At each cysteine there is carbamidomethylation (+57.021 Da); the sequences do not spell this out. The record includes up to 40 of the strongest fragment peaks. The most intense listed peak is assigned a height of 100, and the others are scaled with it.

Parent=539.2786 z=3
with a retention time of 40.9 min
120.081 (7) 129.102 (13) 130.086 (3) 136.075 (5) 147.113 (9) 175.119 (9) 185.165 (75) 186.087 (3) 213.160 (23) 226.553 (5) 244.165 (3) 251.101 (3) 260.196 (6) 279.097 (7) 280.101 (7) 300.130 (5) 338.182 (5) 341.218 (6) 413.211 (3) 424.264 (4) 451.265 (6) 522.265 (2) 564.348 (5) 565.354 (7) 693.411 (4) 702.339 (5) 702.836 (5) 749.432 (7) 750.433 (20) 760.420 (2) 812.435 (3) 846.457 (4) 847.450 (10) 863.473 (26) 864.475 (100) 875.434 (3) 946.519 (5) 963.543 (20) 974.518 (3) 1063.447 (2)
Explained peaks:
147.11 → y(1)
244.17 → y(2)
341.22 → y(3)
812.44 → y(6)
702.34 → y(11)(2+)
213.16 → b(2)
129.10 → y(1)-H2O
130.09 → y(1)-NH3
185.17 → a(2)
136.08 → Imm-Y
702.84 → y(11)(2+)+i
Best candidate: LVANENYWREPPK
Assignment confidence: highly likely, 90%
PTMs: none
Chemical formula: C74H110N20O21
Calculated mass: 1614.8154 Da
Error: -0.9 ppm
Explained intensity: 34%
Bond coverage: 5 of 12
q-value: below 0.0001
Protein: ABC-type dipeptide transport system, periplasmic component (Ferpe_0761, H9UBI5)
Stretches of unproven order: L1-V2, A3-Y7, W8-E10

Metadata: Derived from Fervidobacterium pennivorans DSM 9078. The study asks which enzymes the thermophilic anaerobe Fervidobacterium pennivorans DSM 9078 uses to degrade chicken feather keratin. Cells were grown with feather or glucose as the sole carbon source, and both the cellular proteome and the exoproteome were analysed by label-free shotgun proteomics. Enzyme: trypsin. The mass spectrometer was Orbitrap Exploris 480.